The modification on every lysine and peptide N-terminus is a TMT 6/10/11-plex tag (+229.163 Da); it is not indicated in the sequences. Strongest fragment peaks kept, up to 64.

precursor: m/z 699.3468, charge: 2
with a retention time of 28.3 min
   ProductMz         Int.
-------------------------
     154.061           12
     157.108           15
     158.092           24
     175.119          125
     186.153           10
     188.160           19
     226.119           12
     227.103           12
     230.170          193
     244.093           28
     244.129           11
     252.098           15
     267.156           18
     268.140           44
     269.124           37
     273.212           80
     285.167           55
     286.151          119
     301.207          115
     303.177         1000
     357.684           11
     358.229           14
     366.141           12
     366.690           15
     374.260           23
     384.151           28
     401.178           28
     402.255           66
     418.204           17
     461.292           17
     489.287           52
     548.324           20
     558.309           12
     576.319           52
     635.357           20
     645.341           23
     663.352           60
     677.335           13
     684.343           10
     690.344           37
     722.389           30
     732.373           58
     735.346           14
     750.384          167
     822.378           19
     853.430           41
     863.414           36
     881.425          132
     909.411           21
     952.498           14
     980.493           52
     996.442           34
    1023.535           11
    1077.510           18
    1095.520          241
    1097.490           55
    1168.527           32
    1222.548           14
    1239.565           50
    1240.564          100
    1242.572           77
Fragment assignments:
175.12  y1
303.18  y2
418.20  y3
735.35  y6
822.38  y7
909.41  y8
996.44  y9
1097.49  y10
301.21  b1
402.26  b2
489.29  b3
576.32  b4
663.35  b5
750.38  b6
881.43  b7
980.49  b8
1095.52  b9
157.11  y1-H2O
158.09  y1-NH3
285.17  y2-H2O
286.15  y2-NH3
401.18  y3-NH3
558.31  b4-H2O
645.34  b5-H2O
732.37  b6-H2O
863.41  b7-H2O
1077.51  b9-H2O
273.21  a1
374.26  a2
461.29  a3
548.32  a4
635.36  a5
722.39  a6
853.43  a7
952.50  a8
690.34  precursor-H2O^2
244.09  int(DQ)
230.17  tag ion
Ranking:
#1 ATSSSSMVDQR	0.99
Modifications: only the fixed ones
Elemental formula: C52[13C]4H97N16[15N]O22S
Calculated mass: 1396.6819 Da
Mass error: -2.1 ppm
Intensity explained: 84%
Cleavages seen: 10 of 10
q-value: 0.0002
Species: Drosophila melanogaster

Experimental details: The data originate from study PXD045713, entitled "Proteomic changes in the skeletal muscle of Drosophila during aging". The specimen is from Drosophila melanogaster. Recorded for this sample: run type: fraction series; strain: w1118; material: thorax (skeletal muscle), male; mixed conditions: age 1 week and 8 weeks; fraction: 5. Digested with trypsin. Recorded with HCD fragmentation (instrument: Orbitrap Fusion).